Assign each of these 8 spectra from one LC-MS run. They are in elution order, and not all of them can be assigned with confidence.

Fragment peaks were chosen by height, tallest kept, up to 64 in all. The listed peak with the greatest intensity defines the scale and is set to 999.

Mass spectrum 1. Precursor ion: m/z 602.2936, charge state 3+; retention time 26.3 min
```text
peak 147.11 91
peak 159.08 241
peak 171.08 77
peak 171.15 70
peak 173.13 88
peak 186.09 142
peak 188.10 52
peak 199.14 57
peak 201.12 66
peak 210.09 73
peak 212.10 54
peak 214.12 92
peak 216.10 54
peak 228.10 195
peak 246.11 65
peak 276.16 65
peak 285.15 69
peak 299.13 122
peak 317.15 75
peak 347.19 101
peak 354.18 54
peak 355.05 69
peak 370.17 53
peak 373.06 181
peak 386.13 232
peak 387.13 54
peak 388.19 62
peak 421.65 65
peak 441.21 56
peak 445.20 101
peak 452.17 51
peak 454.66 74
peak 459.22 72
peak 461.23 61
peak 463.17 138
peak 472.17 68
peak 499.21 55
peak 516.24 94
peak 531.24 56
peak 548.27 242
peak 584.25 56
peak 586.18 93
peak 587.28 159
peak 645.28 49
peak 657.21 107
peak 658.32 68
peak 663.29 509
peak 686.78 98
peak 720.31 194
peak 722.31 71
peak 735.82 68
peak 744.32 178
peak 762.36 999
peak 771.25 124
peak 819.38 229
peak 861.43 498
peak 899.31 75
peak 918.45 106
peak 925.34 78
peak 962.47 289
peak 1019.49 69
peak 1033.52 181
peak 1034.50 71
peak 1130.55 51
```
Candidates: unidentified

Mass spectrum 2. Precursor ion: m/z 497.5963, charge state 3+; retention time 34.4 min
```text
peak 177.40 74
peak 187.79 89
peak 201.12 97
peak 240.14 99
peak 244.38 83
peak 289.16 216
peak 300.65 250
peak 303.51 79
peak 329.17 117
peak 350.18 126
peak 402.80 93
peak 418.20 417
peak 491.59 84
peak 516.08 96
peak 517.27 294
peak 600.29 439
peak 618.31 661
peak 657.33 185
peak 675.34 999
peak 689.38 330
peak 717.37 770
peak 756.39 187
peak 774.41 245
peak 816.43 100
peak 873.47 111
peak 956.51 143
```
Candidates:
1) [+43.0058]-RMSVTVVGTVEGGR [medium]
Annotation: y7 at 675.34 | b6 at 717.37 | b5 at 618.31 | b5-H2O at 600.29 | y4 at 418.20 | a6 at 689.38 | y5 at 517.27 | b5-H2O²⁺ at 300.65 | y8 at 774.41 | y3 at 289.16 | y8-H2O at 756.39 | y7-H2O at 657.33 | b9-H2O at 956.51 | b6-H2O²⁺ at 350.18 | y7-H2O²⁺ at 329.17 | b8 at 873.47 | b7 at 816.43 | int(VT) at 201.12 | parent-H2O³⁺ at 491.59

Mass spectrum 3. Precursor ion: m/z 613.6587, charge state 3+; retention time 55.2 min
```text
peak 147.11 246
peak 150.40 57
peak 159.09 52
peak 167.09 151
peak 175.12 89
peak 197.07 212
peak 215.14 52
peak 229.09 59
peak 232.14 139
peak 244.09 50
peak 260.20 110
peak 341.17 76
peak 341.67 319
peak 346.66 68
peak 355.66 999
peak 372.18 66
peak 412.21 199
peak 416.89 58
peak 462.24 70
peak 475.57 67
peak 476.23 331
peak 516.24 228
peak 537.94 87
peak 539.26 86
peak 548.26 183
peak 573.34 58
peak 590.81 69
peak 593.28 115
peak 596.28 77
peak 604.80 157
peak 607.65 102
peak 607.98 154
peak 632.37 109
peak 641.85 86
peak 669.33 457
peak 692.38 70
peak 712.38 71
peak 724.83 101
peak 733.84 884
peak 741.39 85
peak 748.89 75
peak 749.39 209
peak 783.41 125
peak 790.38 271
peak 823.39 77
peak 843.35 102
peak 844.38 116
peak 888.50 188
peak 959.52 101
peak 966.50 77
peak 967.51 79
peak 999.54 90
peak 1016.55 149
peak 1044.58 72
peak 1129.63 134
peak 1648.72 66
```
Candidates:
1) ERTEH[+57.0215]IQSGLEELIK [medium]
Annotation: b5²⁺ at 355.66 | b12²⁺ at 733.84 | b11²⁺ at 669.33 | b7²⁺ at 476.23 | b13²⁺ at 790.38 | y1 at 147.11 | b4 at 516.24 | b6²⁺ at 412.21 | y8 at 888.50 | b9²⁺ at 548.26 | b10²⁺ at 604.80 | parent-NH3³⁺ at 607.98 | y9 at 1016.55 | y10 at 1129.63 | y2 at 260.20 | parent-H2O³⁺ at 607.65 | b12-H2O²⁺ at 724.83 | y9-NH3 at 999.54 | b9-H2O²⁺ at 539.26 | b6 at 823.39 | b10-NH3²⁺ at 596.28 | b5-H2O²⁺ at 346.66 | int(LEE) at 372.18

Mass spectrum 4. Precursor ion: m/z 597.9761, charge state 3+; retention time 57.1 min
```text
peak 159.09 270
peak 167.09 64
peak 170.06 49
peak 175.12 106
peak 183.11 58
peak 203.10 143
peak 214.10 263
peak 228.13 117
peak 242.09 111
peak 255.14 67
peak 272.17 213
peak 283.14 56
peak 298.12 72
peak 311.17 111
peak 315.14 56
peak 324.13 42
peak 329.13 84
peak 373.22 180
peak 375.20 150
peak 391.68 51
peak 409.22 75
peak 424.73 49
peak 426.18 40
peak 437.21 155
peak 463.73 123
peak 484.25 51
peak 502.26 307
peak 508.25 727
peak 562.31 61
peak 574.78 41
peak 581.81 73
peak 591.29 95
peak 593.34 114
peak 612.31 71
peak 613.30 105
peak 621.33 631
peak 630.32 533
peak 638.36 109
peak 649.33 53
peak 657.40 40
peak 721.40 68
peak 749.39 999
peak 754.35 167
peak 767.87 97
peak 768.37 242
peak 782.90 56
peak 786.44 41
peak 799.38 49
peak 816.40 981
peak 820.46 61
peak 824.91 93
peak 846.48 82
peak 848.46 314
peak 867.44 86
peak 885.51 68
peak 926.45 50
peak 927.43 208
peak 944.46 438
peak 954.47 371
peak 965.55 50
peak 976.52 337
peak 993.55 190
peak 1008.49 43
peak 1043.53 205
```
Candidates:
1) H[+57.0215]EIALQVQWQETPR [low]
2) [+57.0215]-HEIALQVQWQETPR [very low]
3) HE[+57.0215]IALQVQWQETPR [very low]
Same sequence; the site is what is uncertain.
Annotation (best match): b6 at 749.39 | y6 at 816.40 | b4 at 508.25 | b5 at 621.33 | y5 at 630.32 | y7 at 944.46 | b8 at 976.52 | b7 at 848.46 | y4 at 502.26 | imm(W) at 159.09 | y2 at 272.17 | y7-NH3 at 927.43 | y8 at 1043.53 | y3 at 373.22 | b3 at 437.21 | b6²⁺ at 375.20 | y7-H2O²⁺ at 463.73 | int(QV) at 228.13 | a5 at 593.34 | b5²⁺ at 311.17 | y1 at 175.12 | y5-NH3 at 613.30 | a3 at 409.22 | b9²⁺ at 581.81 | y5-H2O at 612.31 | a6 at 721.40 | y2-NH3 at 255.14 | a1 at 167.09 | a7 at 820.46 | int(QW) at 315.14 | y4-H2O at 484.25 | y7-H2O at 926.45 | y6-NH3 at 799.38 | b7²⁺ at 424.73 | b2 at 324.13

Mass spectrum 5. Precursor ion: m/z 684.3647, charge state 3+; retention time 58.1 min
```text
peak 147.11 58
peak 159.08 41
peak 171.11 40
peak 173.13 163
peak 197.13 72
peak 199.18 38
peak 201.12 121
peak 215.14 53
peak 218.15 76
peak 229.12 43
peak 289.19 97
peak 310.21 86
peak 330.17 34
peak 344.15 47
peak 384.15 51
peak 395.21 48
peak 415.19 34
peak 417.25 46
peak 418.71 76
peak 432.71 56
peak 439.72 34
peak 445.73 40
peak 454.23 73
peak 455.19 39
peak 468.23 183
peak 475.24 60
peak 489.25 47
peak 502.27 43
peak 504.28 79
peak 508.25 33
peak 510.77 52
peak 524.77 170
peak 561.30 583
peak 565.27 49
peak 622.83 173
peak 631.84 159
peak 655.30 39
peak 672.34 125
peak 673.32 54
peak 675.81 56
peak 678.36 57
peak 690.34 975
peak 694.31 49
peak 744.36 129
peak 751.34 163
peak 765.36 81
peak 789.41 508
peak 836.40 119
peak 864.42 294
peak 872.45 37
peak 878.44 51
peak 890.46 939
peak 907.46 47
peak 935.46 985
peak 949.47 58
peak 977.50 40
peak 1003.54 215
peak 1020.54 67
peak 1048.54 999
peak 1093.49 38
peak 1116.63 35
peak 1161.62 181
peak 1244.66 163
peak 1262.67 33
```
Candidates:
1) AVAEHGE[+57.0215]LALITVEGSQAAK [low]
2) AVAEH[+57.0215]GELALITVEGSQAAK [very low]
Same sequence; the site is what is uncertain.
Annotation (best match): b10 at 1048.54 | b9 at 935.46 | y7 at 690.34 | y9 at 890.46 | y6 at 561.30 | y8 at 789.41 | b8 at 864.42 | y10 at 1003.54 | b9²⁺ at 468.23 | b11 at 1161.62 | b12-H2O²⁺ at 622.83 | b10²⁺ at 524.77 | b7 at 751.34 | b12-H2O at 1244.66 | b12²⁺ at 631.84 | y2-NH3 at 201.12 | y3 at 289.19 | y5 at 504.28 | y2 at 218.15 | int(IT-H2O) at 197.13 | a10 at 1020.54 | y1 at 147.11 | parent-H2O³⁺ at 678.36 | b8²⁺ at 432.71 | int(IT) at 215.14 | b6 at 565.27 | y8²⁺ at 395.21 | int(GSQA) at 344.15 | a9 at 907.46 | y4 at 417.25 | y10²⁺ at 502.27 | int(VE) at 229.12 | y9²⁺ at 445.73 | b2 at 171.11 | y9-H2O at 872.45 | y11 at 1116.63 | int(TVE) at 330.17 | b5 at 508.25 | b12 at 1262.67

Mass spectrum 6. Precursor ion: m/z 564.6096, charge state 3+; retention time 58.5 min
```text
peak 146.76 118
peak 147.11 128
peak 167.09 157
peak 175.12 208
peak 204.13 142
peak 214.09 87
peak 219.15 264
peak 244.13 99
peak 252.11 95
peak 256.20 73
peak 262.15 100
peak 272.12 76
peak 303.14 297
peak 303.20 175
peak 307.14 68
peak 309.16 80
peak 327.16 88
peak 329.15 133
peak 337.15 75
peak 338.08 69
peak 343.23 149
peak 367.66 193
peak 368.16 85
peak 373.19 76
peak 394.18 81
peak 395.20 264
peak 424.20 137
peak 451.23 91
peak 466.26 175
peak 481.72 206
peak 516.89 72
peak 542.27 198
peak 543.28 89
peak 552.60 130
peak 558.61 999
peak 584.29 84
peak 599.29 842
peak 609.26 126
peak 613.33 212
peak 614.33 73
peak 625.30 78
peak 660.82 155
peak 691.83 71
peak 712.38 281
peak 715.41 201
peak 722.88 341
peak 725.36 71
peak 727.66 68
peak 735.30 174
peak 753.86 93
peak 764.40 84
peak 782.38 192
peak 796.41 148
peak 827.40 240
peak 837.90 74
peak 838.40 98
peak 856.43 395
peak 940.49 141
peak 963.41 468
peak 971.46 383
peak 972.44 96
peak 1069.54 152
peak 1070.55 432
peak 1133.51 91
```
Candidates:
1) QGSVGH[+57.0215]ELDLGFGYR [medium]
2) [+57.0215]-QGSVGHELDLGFGYR [very low]
Same sequence; the site is what is uncertain.
Annotation (best match): parent-H2O³⁺ at 558.61 | y5 at 599.29 | b9-NH3 at 963.41 | b6-H2O²⁺ at 303.14 | y6 at 712.38 | y3 at 395.20 | y7 at 827.40 | y1 at 175.12 | b9-H2O²⁺ at 481.72 | y4 at 542.27 | b7-H2O²⁺ at 367.66 | y14²⁺ at 782.38 | b7-NH3 at 735.30 | y11²⁺ at 660.82 | y9 at 1069.54 | y8 at 940.49 | b8-H2O²⁺ at 424.20 | int(GSV) at 244.13 | int(GH[+57.0215]) at 252.11 | y13²⁺ at 753.86 | b11-NH3 at 1133.51 | b7-NH3²⁺ at 368.16

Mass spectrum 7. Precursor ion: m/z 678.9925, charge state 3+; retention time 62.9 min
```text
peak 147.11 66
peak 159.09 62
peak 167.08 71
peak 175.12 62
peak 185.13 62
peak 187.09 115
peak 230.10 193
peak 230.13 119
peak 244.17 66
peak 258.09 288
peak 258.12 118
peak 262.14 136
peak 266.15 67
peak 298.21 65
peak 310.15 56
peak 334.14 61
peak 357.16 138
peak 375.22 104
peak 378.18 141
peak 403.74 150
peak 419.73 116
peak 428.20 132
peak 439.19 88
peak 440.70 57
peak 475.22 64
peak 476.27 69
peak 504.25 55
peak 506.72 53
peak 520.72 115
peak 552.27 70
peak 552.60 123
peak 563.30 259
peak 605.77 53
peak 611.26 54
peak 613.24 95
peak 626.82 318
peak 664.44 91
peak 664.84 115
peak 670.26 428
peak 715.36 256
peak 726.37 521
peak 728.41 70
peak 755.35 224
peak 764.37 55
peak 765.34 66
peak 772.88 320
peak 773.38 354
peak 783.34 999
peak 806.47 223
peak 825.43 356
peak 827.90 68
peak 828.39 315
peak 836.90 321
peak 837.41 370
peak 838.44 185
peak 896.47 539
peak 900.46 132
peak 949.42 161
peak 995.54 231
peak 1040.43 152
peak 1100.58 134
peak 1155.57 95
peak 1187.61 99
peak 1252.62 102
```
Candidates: not identified

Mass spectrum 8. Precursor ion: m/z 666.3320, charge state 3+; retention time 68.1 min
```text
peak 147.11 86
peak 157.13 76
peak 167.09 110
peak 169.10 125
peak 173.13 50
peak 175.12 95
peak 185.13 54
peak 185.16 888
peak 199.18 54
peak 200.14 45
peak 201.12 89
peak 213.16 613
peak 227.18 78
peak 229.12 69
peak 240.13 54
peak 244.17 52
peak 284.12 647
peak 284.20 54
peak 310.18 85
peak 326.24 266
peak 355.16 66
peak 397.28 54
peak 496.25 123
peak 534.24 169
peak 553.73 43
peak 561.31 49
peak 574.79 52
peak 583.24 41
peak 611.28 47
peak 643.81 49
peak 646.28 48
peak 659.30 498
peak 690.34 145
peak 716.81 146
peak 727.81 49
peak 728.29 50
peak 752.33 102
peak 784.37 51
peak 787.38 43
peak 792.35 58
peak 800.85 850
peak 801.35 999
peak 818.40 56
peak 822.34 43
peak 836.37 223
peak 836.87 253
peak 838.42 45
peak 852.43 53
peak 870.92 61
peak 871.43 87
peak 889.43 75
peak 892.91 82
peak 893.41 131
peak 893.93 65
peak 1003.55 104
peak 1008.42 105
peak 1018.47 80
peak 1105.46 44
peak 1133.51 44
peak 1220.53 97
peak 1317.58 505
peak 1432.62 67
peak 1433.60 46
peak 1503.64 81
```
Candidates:
1) VILAPADPSDEAQH[+57.0215]WYK [fairly high]
Modifications: carbamidomethylation on H14; Theoretical neutral mass: 1995.9690 Da; Stretches of unproven order: V1-I2
Annotation: y5-NH3 at 801.35 | a2 at 185.16 | y13²⁺ at 800.85 | int(PAD) at 284.12 | b2 at 213.16 | y10 at 1317.58 | y10²⁺ at 659.30 | b3 at 326.24 | y14²⁺ isotope at 836.87 | y14²⁺ at 836.37 | y11²⁺ at 716.81 | y4 at 690.34 | y15²⁺ isotope at 893.41 | int(AP) at 169.10 | y3 at 496.25 | y12²⁺ at 752.33 | y9 at 1220.53 | y1 at 147.11 | y2 at 310.18 | y15²⁺ at 892.91 | y12 at 1503.64 | y7 at 1018.47 | int(IL) at 227.18 | int(LA-CO) at 157.13 | y6 at 889.43 | y11 at 1432.62 | int(APAD) at 355.16 | y13-NH3²⁺ at 792.35 | y5 at 818.40 | b4 at 397.28 | int(IL-CO) at 199.18 | int(APA) at 240.13 | int(LA) at 185.13 | y8 at 1133.51 | int(PADPSD) at 583.24

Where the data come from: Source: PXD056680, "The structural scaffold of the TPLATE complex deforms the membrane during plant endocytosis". Organism(s): Arabidopsis thaliana. The peptides come from proteins digested with trypsin.